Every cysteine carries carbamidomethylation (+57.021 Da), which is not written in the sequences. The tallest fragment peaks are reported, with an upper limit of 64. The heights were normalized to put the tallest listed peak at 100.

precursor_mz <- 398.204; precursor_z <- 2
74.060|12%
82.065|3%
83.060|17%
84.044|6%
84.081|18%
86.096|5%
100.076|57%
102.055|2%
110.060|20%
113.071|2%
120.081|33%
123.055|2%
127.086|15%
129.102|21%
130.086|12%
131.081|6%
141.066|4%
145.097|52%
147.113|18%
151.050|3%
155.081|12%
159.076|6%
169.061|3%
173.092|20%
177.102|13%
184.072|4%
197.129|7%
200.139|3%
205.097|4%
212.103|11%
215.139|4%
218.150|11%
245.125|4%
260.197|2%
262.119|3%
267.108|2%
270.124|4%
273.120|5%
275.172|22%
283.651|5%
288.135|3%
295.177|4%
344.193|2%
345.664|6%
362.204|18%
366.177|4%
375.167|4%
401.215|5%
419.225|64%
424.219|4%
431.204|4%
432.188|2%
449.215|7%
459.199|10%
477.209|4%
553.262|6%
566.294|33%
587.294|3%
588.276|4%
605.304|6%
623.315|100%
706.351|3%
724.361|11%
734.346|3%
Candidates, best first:
#1 ATGFGSGAK, 99%
Mods: none; Calculated mass: 794.3923 Da; Matched intensity: 70%; Bonds covered: 8 of 8; Source protein: Small ribosomal subunit protein uS5c (KIW84_072995, A0A9D4ZVY5); Taxon: Pisum sativum; Order not shown by the fragments: none
Fragment annotation:
74.060|12% (Imm-T)
82.065|3% (n/a)
83.060|17% (n/a)
84.044|6% (n/a)
84.081|18% (Imm-K-NH3)
86.096|5% (n/a)
100.076|57% (n/a)
102.055|2% (n/a)
110.060|20% (n/a)
113.071|2% (n/a)
120.081|33% (Imm-F)
123.055|2% (n/a)
127.086|15% (n/a)
129.102|21% (y1-H2O)
130.086|12% (y1-NH3)
131.081|6% (internal TG-CO)
141.066|4% (internal TG-H2O)
145.097|52% (a2)
147.113|18% (y1)
151.050|3% (n/a)
155.081|12% (b2-H2O)
159.076|6% (internal TG)
169.061|3% (n/a)
173.092|20% (b2)
177.102|13% (internal GF-CO)
184.072|4% (n/a)
197.129|7% (n/a)
200.139|3% (y2-H2O)
205.097|4% (internal GF)
212.103|11% (b3-H2O)
215.139|4% (n/a)
218.150|11% (y2)
245.125|4% (n/a)
260.197|2% (n/a)
262.119|3% (internal GFG)
267.108|2% (n/a)
270.124|4% (n/a)
273.120|5% (internal GSGA)
275.172|22% (y3)
283.651|5% (y6++)
288.135|3% (n/a)
295.177|4% (n/a)
344.193|2% (y4-H2O)
345.664|6% (n/a)
362.204|18% (y4)
366.177|4% (n/a)
375.167|4% (n/a)
401.215|5% (y5-H2O)
419.225|64% (y5)
424.219|4% (n/a)
431.204|4% (n/a)
432.188|2% (n/a)
449.215|7% (n/a)
459.199|10% (n/a)
477.209|4% (n/a)
553.262|6% (n/a)
566.294|33% (y6)
587.294|3% (n/a)
588.276|4% (n/a)
605.304|6% (y7-H2O)
623.315|100% (y7)
706.351|3% (y8-H2O)
724.361|11% (y8)
734.346|3% (n/a)

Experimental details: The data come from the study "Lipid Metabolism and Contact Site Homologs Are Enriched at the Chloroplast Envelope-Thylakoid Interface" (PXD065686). The biological material was derived from Lathyrus oleraceus. Sample details: material: chloroplast membrane fraction; extract: sucrose gradient membrane fraction, in-gel tryptic digest. Proteins were proteolysed with trypsin. Run on Orbitrap Eclipse.